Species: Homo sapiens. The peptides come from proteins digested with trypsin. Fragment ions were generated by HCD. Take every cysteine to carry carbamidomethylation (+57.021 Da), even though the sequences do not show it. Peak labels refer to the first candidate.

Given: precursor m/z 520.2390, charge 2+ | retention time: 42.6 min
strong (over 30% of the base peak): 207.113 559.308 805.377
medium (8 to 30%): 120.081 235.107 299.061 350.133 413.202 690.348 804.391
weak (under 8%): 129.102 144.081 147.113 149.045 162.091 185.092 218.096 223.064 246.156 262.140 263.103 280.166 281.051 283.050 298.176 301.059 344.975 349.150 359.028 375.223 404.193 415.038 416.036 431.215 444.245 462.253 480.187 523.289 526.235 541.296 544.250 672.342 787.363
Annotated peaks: 120.081 = immonium F, 129.102 = y1-18, 147.113 = y1, 185.092 = int(PS), 207.113 = a2, 235.107 = b2, 262.140 = y2, 263.103 = int(FN(deam)), 280.166 = int(PSL-18), 298.176 = int(PSL), 350.133 = b3, 375.223 = y3, 413.202 = int(PSLD), 444.245 = y4-18, 462.253 = y4, 541.296 = y5-18, 559.308 = y5, 672.342 = y6-18, 690.348 = y6, 787.363 = y7-18, 805.377 = y7
Rank 1: SFN(deam)MPSLDK
Probability: 95%
Modified residues: deamidation on N3 | Elemental formula: C45H70N10O16S | Mass error: -5.5 ppm | Matched intensity: 77% | Cleavages seen: 7 of 8 | Measured neutral mass: 1038.463 Da